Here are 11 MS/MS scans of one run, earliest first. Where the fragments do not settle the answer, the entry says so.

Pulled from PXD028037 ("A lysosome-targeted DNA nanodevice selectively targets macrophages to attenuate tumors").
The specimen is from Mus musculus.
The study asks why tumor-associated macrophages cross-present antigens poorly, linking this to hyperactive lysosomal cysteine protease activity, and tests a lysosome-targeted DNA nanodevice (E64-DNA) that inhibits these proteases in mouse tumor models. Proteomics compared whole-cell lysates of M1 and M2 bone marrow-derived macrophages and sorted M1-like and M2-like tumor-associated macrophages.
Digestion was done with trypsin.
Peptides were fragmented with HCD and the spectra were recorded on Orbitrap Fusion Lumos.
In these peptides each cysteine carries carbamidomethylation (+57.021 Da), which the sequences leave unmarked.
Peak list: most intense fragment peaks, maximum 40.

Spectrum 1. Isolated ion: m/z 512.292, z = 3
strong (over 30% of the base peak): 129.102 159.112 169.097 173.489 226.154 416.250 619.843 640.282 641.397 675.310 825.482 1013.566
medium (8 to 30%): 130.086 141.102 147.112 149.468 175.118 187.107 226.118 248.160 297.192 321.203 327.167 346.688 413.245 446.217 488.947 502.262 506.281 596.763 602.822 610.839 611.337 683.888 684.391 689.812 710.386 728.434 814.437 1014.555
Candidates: {"APKPQTSPSPKPATK": "99%"}
Residues the ladder does not order: A1-P2, P4-Q5, T6-S7, P10-K11, P12-A13
Assignments:
  129.102 y1-H2O
  130.086 y1-NH3
  141.102 a2
  147.112 y1
  169.097 b2
  226.118 int. PQ
  226.154 int. PK
  248.160 y2
  297.192 b3
  321.203 y6++
  327.167 int. PQT
  346.688 b7-H2O++
  413.245 y8++
  416.250 y4
  506.281 parent-H2O+++
  610.839 y12-H2O++
  611.337 y12-H2O++ iso1
  619.843 y12++
  641.397 y6
  683.888 y13++
  684.391 y13++ iso1
  710.386 b7
  728.434 y7
  825.482 y8
  1013.566 y10

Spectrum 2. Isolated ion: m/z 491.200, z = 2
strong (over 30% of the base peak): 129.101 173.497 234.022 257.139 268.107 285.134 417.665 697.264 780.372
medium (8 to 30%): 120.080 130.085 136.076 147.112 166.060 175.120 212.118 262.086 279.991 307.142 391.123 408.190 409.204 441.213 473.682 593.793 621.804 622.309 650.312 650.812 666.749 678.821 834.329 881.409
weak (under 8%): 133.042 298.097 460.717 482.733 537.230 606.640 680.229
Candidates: {"FHCETCK": "99%"}
Residues the ladder does not order: none
Assignments:
  120.080 F immonium
  129.101 y1-H2O
  130.085 y1-NH3
  133.042 C(cam) immonium
  147.112 y1
  257.139 a2
  262.086 int. TC
  285.134 b2
  298.097 int. HC
  307.142 y2
  408.190 y3
  417.665 y6++
  537.230 y4
  680.229 y5-NH3
  697.264 y5
  834.329 y6

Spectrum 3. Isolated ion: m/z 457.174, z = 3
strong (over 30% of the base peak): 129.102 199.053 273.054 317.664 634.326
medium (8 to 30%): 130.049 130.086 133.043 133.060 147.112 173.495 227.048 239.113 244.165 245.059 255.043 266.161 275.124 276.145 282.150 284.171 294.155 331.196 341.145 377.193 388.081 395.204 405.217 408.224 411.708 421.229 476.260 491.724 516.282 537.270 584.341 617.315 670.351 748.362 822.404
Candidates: no peptide assigned

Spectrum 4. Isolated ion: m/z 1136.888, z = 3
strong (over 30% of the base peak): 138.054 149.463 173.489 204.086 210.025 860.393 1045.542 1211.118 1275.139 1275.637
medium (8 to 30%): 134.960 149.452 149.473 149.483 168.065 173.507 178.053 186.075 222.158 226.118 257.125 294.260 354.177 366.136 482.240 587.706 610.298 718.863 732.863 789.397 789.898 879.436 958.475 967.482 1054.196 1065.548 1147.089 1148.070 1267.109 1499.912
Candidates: {"RPTEQQQPQPHHIPTSAPVYQQPQQQQMT": "90%"}
Residues the ladder does not order: R1-H12, P14-A17, P18-V19, P23-T29
Assignments:
  354.177 int. QQP
  482.240 int. QQQP
  610.298 int. PQQQQ
  732.863 b12++
  789.397 b13++
  789.898 b13++ iso1
  860.393 y7
  879.436 b15-H2O++
  958.475 b17-H2O++
  967.482 b17++
  1065.548 b19++
  1147.089 b20++
  1211.118 b21++
  1275.139 b22++
  1275.637 b22++ iso1

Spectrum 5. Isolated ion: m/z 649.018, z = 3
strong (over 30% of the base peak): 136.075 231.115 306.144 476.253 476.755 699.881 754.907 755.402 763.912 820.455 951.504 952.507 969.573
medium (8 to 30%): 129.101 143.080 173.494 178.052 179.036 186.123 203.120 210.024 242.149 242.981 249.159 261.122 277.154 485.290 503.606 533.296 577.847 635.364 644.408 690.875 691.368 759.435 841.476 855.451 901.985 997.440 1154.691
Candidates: {"AAYLQEN[Deamidated]GKPLDEVLRK": "99%"}
Residues the ladder does not order: G8-K9, P10-L11, E13-K17
Assignments:
  129.101 y1-H2O
  136.075 Y immonium
  143.080 b2
  186.123 int. GK
  242.149 int. LQ
  249.159 int. YL-CO
  277.154 int. YL
  306.144 b3
  476.253 int. AYLQ
  485.290 y8++
  577.847 y10++
  635.364 y11++
  644.408 y5
  690.875 y12-H2O++
  691.368 y12-NH3++
  699.881 y12++
  754.907 y13-H2O++
  755.402 y13-NH3++
  759.435 y6
  763.912 y13++
  820.455 y14++
  901.985 y15++
  969.573 y8
  1154.691 y10

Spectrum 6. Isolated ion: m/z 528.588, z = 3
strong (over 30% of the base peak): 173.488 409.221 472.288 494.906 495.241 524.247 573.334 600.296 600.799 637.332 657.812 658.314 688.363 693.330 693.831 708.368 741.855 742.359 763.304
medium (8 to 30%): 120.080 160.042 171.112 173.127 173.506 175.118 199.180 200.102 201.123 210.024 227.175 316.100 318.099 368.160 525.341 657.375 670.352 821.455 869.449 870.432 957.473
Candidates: {"TPADCPVIAIDSFR with a sodium ion in place of a proton (+21.982 Da); the site is not settled": "90%"}
Assignments:
  120.080 F immonium
  171.112 a2
  175.118 y1
  409.221 y3
  494.906 y13+++
  495.241 y13+++ iso1
  524.247 y4
  637.332 y5
  657.812 y11++
  658.314 y11++ iso1
  693.330 y12++
  693.831 y12++ iso1
  708.368 y6
  741.855 y13++
  742.359 y13++ iso1
  763.304 b7
  821.455 y7

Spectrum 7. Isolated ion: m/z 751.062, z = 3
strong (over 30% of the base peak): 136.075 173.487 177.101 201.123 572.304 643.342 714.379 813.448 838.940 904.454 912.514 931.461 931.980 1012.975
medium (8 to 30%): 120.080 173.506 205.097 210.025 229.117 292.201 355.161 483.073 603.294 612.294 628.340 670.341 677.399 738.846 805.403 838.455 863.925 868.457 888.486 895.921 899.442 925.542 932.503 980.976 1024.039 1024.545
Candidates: no peptide assigned

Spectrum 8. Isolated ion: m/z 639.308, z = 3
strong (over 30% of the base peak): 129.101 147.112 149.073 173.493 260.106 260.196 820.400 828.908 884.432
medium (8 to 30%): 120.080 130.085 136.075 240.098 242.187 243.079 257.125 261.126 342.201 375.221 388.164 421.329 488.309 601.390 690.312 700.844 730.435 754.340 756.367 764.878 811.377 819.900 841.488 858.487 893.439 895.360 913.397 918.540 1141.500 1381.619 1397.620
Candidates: {"MQQQLDEYQELLDIK + a sodium ion in place of a proton (+21.982 Da) (site open)": "90%"}
Assignments:
  129.101 y1-H2O
  130.085 y1-NH3
  136.075 Y immonium
  147.112 y1
  242.187 y2-H2O
  243.079 b2-NH3
  257.125 int. QQ
  260.106 b2
  260.196 y2
  342.201 int. LLD
  375.221 y3
  388.164 b3
  488.309 y4
  601.390 y5
  700.844 y11++
  730.435 y6
  756.367 y12-NH3++
  764.878 y12++
  819.900 y13-H2O++
  820.400 y13-NH3++
  828.908 y13++
  858.487 y7
  884.432 y14-NH3++
  895.360 b7

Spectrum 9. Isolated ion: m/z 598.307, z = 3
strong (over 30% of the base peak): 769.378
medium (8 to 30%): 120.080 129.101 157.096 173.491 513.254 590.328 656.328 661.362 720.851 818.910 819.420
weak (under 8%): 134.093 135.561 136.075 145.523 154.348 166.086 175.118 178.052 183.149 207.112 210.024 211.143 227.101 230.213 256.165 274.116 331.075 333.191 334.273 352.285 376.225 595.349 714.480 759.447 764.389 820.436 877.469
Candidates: {"GVVPEDAVETLAGSLGTR with a sodium ion in place of a proton (+21.982 Da); the site is not settled": "40%"}
Assignments:
  129.101 a2
  157.096 b2
  175.118 y1
  227.101 int. PE
  256.165 b3
  333.191 y3
  513.254 y15+++
  590.328 y6
  656.328 y13++
  661.362 y7
  720.851 y14++
  769.378 y15++
  818.910 y16++

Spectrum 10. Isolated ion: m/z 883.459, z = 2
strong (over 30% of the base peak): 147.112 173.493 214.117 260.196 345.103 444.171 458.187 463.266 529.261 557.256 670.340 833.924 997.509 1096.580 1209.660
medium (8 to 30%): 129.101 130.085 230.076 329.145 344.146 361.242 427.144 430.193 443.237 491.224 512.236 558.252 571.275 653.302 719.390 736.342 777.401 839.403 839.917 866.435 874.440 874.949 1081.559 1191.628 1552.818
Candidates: unknown

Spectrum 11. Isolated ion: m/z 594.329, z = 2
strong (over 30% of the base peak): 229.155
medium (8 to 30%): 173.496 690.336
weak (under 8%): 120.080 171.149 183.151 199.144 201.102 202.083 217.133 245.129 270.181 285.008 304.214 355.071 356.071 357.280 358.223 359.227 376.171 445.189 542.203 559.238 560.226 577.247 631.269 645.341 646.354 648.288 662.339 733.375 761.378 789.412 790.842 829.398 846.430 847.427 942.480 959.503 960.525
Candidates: {"VVAPFMSNIPL": "99%"}
Residues the ladder does not order: P4-M6, S7-I9, P10-L11
Assignments:
  120.080 F immonium
  171.149 a2
  199.144 b2
  202.083 int. SN
  217.133 int. PF-CO
  229.155 y2
  245.129 int. PF
  270.181 b3
  376.171 int. PFM
  577.247 int. PFMSN
  645.341 b6
  829.398 b8-NH3
  942.480 b9-NH3
  959.503 b9